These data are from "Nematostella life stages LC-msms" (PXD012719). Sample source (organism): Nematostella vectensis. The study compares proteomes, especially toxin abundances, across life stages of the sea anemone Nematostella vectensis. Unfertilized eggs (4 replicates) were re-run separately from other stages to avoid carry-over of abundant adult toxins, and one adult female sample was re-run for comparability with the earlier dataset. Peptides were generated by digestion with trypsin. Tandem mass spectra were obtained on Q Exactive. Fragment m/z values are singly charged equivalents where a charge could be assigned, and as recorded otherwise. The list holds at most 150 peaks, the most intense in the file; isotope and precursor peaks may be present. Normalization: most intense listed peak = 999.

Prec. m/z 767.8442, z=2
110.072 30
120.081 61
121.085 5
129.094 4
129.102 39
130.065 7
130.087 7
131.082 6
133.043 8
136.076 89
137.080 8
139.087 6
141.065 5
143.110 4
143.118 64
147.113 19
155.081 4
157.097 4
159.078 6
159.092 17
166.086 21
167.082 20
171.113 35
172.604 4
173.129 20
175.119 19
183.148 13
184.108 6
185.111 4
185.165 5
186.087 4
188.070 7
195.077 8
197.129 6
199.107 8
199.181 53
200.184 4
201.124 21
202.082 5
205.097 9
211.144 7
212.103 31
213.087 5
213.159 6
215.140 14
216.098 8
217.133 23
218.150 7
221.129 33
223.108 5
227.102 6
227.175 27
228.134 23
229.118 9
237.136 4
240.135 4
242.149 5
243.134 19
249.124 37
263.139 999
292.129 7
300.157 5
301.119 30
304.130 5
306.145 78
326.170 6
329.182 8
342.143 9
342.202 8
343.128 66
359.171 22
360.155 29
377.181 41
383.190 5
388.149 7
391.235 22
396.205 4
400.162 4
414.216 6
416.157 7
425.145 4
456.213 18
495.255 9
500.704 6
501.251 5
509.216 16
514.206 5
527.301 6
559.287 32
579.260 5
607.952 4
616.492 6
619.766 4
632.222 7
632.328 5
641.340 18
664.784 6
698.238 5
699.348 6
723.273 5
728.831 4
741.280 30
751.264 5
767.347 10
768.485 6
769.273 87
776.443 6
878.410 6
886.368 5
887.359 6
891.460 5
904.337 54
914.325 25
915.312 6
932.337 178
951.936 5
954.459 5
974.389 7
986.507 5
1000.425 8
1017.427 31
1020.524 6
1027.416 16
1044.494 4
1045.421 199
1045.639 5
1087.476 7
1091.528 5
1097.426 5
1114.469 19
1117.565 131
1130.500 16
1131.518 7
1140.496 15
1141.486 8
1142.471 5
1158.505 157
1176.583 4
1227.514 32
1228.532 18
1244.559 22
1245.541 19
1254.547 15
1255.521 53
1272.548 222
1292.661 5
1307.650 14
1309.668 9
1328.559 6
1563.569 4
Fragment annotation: 166.086 y1 +F, 263.139 y2 +P, 377.181 y3 +N, 159.078 b2 +AS, 388.149 b4 +ND, 932.337 b8, 1045.421 b9 +L, 1158.505 b10 +L, 1272.548 b11 +N, 359.171 y3-H2O, 360.155 y3-NH3, 1244.559 y10-H2O, 1245.541 y10-NH3, 141.065 b2-H2O, 751.264 b7-H2O, 914.325 b8-H2O, 915.312 b8-NH3, 1027.416 b9-H2O, 514.206 b9-H2O^2, 1140.496 b10-H2O, 1254.547 b11-H2O, 1255.521 b11-NH3, 131.082 a2, 904.337 a8, 1017.427 a9, 184.108 NP-CO internal, 199.181 LL-CO internal, 202.082 SN internal, 212.103 NP internal, 227.175 LL internal, 228.134 LN internal, 414.216 HYL internal, 416.157 DHY internal, 527.301 HYLL internal, 110.072 Imm-H, 120.081 Imm-F, 136.076 Imm-Y, 121.085 Imm-F 13C, 137.080 Imm-Y 13C, 200.184 LL-CO internal 13C
Proposed peptide: ASNDEDHYLLNPF
Probability: 0.90
Mods: none; Calculated mass: 1533.6736 Da